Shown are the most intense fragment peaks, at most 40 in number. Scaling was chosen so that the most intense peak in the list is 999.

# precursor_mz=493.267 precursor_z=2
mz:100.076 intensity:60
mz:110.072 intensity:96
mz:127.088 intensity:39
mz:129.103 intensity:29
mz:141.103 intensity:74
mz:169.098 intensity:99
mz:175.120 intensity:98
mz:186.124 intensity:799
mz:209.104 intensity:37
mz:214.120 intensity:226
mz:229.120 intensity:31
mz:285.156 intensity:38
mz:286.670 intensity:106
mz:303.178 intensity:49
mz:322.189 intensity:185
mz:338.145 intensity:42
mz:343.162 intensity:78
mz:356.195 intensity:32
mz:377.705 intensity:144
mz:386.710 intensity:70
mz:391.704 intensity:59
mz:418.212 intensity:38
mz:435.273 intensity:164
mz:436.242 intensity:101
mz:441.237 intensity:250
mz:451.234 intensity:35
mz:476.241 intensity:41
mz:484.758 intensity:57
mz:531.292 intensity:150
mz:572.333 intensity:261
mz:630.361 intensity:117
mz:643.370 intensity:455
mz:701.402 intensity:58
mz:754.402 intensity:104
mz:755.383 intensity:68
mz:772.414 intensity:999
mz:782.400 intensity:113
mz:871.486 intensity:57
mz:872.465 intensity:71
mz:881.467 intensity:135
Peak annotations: 110.072 immonium H | 175.120 y1 | 186.124 a2 | 209.104 internal AH | 214.120 b2 | 229.120 internal VE | 286.670 y4^2 | 322.189 y2 | 338.145 internal EAH | 343.162 b3 | 377.705 y6-18^2 | 386.710 y6^2 | 435.273 y3 | 436.242 y7^2 | 451.234 internal EAHL | 484.758 parent-17^2 | 572.333 y4 | 643.370 y5 | 754.402 y6-18 | 755.383 y6-17 | 772.414 y6 | 871.486 y7
Rank 1: NVEAHLFR [99%]
PTMs: none | Bond coverage: 7 of 7 | Protein: Uncharacterized protein (DVU_1604, Q72BN1) | Residues: 63-70 | Taxon: Nitratidesulfovibrio vulgaris | Order not fixed by the main ion series: none

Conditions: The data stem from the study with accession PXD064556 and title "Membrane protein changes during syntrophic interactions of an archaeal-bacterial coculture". The study's record names Nitratidesulfovibrio vulgaris str. Hildenborough and Methanococcus maripaludis S2. Sample details: material: whole cells; medium: CCMA medium, anaerobic, 37 °C; time: stationary phase. The protease used was trypsin. Setup: Orbitrap Exploris 480, HCD.